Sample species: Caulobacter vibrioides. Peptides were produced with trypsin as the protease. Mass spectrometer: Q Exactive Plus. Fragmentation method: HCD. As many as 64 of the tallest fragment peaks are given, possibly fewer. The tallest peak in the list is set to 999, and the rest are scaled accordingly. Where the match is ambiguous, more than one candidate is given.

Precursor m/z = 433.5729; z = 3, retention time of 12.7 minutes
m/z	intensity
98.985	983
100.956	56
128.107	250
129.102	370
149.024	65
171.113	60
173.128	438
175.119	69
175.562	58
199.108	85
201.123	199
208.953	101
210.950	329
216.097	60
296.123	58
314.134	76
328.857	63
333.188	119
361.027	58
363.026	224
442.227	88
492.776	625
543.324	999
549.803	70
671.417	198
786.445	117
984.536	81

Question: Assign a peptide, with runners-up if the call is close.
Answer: {"VTNPTDKPITGR": "99%"}

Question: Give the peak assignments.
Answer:
int PT-CO 171.113
a2 173.128
y1 175.119
int PT 199.108
b2 201.123
int TN 216.097
int PTD-H2O 296.123
int PTD 314.134
y3 333.188
int PTDK 442.227
y9²⁺ 492.776
y5 543.324
y10²⁺ 549.803
y6 671.417
y7 786.445
y9 984.536

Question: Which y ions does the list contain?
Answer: y1, y3, y5, y6, y7, y9 and y10.

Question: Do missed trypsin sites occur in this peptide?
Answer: Missed sites: 0.

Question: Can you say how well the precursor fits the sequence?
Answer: The theoretical value, m/z 433.5736, yields a relative error of -1.6 ppm.

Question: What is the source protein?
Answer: Cytochrome c oxidase assembly protein CtaG (ctaG, A0A0H3CBS6), residues 110 to 121.